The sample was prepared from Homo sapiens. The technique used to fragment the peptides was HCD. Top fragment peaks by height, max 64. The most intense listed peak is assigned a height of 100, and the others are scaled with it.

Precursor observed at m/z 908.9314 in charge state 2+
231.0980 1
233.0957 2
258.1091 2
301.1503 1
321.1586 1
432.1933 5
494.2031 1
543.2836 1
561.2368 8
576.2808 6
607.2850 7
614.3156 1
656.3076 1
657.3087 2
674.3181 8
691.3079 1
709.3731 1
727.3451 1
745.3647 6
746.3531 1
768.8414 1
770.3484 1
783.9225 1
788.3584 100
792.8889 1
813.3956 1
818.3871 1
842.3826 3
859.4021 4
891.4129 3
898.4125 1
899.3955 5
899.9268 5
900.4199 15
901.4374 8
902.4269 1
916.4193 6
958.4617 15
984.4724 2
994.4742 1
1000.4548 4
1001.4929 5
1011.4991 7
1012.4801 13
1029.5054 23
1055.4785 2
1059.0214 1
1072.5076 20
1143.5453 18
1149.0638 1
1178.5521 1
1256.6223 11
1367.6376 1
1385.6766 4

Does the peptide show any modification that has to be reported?
None to report.

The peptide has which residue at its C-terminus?
Residue: tyrosine (Y).

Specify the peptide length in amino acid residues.
17 residues long.

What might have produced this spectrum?
MTAQELANGIPDSGHLY (very strong)

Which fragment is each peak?
233.0957 (b2), 258.1091 (int QE), 301.1503 (int TAQ), 432.1933 (b4), 494.2031 (int PDSGH), 561.2368 (b5), 576.2808 (y5), 607.2850 (int PDSGHL), 656.3076 (b6-H2O), 674.3181 (b6), 691.3079 (y6), 727.3451 (b7-H2O), 745.3647 (b7), 770.3484 (y7-H2O), 788.3584 (y7), 792.8889 (y15++), 818.3871 (b16++), 842.3826 (b8-NH3), 859.4021 (b8), 898.4125 (b9-H2O), 899.3955 (b9-NH3), 899.9268 (parent-H2O++), 900.4199 (parent-NH3++), 901.4374 (y8), 916.4193 (b9), 958.4617 (y9), 1011.4991 (b10-H2O), 1012.4801 (b10-NH3), 1029.5054 (b10), 1055.4785 (y10-NH3), 1072.5076 (y10), 1143.5453 (y11), 1256.6223 (y12), 1367.6376 (b14-H2O), 1385.6766 (y13)

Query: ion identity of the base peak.
At m/z 788.3584: y7, corresponding to the last 7 residues (PDSGHLY), charge 1+.

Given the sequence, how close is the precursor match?
The error is +1.2 ppm, given a calculated m/z of 908.9304.